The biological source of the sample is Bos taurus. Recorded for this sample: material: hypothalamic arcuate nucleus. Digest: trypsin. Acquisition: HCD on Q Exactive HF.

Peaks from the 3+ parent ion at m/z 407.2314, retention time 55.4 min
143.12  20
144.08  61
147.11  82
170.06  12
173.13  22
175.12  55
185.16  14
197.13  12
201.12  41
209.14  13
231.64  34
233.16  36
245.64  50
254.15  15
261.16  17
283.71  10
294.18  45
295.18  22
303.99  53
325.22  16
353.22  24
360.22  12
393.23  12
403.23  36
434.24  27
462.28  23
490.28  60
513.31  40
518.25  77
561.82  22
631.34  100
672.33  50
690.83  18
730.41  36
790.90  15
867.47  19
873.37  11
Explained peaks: 631.34: y5 | 518.25: y4 | 490.28: b5 | 175.12: y1 | 245.64: b5^2 | 403.23: y3 | 730.41: y6 | 434.24: y7^2 | 353.22: b4 | 462.28: a5 | 295.18: b6^2 | 561.82: y10^2 | 867.47: y7 | 325.22: a4 | 254.15: b3 | 393.23: GVVH internal
Likeliest peptide: PGVVHVIDIDR 0.99
Formula: C54H90N16O16; Monoisotopic mass: 1218.6721 Da; Mass error: +0.2 ppm; Explained intensity: 49%; Backbone bonds with an ion: 8 of 10; Protein: Aquaporin-4 (AQP4, O77750); Location: 296-306; Measured neutral mass: 1218.672 Da; Residues the ladder does not order: G2-V3, I9-D10